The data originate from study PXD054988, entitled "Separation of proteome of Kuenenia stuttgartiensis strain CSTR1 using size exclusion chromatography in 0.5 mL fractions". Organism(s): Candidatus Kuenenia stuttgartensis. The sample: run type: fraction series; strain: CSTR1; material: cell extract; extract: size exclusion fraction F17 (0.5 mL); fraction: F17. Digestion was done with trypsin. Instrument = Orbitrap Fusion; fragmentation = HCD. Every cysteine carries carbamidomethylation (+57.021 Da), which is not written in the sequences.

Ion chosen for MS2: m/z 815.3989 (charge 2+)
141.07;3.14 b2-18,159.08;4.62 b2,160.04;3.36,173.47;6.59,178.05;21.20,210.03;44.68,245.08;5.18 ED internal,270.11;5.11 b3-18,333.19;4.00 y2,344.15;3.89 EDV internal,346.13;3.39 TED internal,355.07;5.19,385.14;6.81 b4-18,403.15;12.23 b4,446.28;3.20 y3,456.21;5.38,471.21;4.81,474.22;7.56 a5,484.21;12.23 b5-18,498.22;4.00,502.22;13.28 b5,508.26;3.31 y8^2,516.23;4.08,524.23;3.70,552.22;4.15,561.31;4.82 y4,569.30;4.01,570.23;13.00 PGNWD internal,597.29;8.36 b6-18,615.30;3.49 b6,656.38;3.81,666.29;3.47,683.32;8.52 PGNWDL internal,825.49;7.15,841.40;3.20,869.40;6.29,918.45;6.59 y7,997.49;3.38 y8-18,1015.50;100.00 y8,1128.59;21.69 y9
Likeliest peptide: GTEDVLPGNWDLWK
Confidence: 0.99
PTMs: none | Formula: C75H108N18O23 | Precursor mass error: -0.1 ppm | Explained intensity: 66% | Backbone bonds with an ion: 8 of 13 | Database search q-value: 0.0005 | Protein match: Histidine--tRNA ligase (hisS, Q1PXT4) | Protein positions: 18-31